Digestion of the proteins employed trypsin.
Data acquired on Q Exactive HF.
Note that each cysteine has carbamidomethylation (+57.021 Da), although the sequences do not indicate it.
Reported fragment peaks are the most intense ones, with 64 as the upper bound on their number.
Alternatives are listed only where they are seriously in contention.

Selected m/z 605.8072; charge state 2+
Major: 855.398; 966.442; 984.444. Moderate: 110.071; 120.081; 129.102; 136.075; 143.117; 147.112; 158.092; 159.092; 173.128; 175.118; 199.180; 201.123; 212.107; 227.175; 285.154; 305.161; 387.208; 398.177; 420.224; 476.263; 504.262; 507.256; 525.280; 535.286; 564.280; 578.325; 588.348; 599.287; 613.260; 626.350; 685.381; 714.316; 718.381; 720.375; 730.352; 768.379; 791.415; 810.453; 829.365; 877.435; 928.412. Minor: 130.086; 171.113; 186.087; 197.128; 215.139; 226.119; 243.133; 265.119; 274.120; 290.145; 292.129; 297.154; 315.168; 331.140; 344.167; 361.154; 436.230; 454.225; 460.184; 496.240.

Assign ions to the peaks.
147.112 [y(1)], 420.224 [y(3)], 507.256 [y(4)], 564.280 [y(5)], 855.398 [y(8)], 984.444 [y(9)], 227.175 [b(2)], 129.102 [y(1)-H2O], 130.086 [y(1)-NH3], 199.180 [a(2)], 274.120 [int. SGF-H2O], 292.129 [int. SGF], 331.140 [int. GSW], 120.081 [F immonium], 159.092 [W immonium]

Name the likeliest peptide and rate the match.
LLESGFGSWSK
Probability correct: 99%
Likely co-fragmented peptide: LGGHAAVNAVVDDFYNR [z=3] - 171.113 [b(2)], 175.118 [y(1)], 436.230 [b(5)], 714.316 [y(5)], 720.375 [b(8)], 791.415 [b(9)], 928.412 [y(7)]